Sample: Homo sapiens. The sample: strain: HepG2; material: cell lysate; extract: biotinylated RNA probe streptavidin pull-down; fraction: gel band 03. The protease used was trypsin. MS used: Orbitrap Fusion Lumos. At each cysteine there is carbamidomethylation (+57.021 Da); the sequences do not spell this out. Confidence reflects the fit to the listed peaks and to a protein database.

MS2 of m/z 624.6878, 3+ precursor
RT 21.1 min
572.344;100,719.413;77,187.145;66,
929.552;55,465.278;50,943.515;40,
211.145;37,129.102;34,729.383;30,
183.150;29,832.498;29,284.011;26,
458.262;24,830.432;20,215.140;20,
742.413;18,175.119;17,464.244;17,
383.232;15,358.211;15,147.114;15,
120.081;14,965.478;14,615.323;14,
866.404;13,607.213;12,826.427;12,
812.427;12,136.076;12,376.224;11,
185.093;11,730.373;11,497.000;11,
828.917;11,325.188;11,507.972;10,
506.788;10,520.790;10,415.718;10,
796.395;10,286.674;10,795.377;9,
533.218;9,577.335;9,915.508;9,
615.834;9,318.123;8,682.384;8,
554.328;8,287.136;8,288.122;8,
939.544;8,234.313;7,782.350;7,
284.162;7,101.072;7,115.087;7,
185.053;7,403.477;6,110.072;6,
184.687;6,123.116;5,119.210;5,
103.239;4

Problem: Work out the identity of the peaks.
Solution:
* 147.114 = y1
* 376.224 = y3
* 572.344 = y5
* 286.674 = y5(2+)
* 719.413 = y6
* 832.498 = y7
* 929.552 = y8
* 465.278 = y8(2+)
* 215.140 = b2
* 830.432 = b7
* 415.718 = b7(2+)
* 943.515 = b8
* 520.790 = b9(2+)
* 577.335 = b10(2+)
* 129.102 = y1-18
* 358.211 = y3-18
* 458.262 = y4-17
* 554.328 = y5-18
* 812.427 = b7-18
* 187.145 = a2
* 183.150 = internal IP-28
* 211.145 = internal IP
* 325.188 = internal PVQ
* 101.072 = Imm-Q
* 120.081 = Imm-F

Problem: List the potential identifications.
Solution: TLKKDEDIPLFPVQTK (prob. 0.99)

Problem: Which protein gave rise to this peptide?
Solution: ATP-dependent RNA helicase DDX24 (DDX24, Q9GZR7), residues 705 to 720.

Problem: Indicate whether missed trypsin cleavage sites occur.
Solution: Total missed: 2 (after K3 and K4).

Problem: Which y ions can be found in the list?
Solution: y1, y3, y5, y6, y7 and y8.

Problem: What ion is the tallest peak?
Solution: The ion y5 accounts for m/z 572.344: the last 5 residues (PVQTK), charge 1+.